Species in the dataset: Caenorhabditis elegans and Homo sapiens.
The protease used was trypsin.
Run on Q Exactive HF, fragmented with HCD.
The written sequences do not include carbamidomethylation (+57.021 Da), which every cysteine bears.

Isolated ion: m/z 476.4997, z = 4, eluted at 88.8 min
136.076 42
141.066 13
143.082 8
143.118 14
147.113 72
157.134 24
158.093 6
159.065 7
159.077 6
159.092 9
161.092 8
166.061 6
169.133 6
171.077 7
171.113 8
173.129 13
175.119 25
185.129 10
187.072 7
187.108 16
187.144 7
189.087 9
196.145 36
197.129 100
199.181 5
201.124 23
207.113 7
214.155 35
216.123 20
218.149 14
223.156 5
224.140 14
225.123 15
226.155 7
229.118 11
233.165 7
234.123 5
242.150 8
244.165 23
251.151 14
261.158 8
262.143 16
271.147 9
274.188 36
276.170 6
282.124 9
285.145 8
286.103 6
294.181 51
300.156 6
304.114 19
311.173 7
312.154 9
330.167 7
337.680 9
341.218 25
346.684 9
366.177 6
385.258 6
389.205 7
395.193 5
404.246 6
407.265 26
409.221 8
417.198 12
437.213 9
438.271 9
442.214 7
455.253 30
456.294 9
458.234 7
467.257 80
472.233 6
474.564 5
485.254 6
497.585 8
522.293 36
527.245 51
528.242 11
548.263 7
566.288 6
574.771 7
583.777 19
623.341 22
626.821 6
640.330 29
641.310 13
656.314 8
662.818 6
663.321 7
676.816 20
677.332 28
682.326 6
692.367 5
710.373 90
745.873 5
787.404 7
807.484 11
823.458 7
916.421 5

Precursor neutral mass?
By the relation M = (m/z − 1.00728) × 4, M is 1901.970 Da.

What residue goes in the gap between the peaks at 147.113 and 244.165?
The distance between the peaks is 97.052, which fits the residue mass of proline (P), 97.053.

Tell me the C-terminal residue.
Lysine [K].

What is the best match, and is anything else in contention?
LADLHTVEDERWPPPK (prob. 99%)

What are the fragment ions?
147.113 is y1; 157.134 is a2; 159.092 is imm(W); 171.113 is y3(2+); 185.129 is b2; 226.155 is y2-H2O; 244.165 is y2; 300.156 is b3; 341.218 is y3; 438.271 is y4; 455.253 is y7(2+); 497.585 is y12(3+); 626.821 is y10(2+); 745.873 is y12(2+)

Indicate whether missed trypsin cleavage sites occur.
Missed cleavage count: 1; located after R11.

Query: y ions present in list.
y1, y2, y3, y4, y7, y10 and y12.

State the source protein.
Large ribosomal subunit protein mL41 (mrpl-41, P90993, Caenorhabditis elegans), residues 138 to 153.

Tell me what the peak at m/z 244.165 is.
The m/z 244.165 peak is y2, meaning the last 2 residues (PK), charge 1+.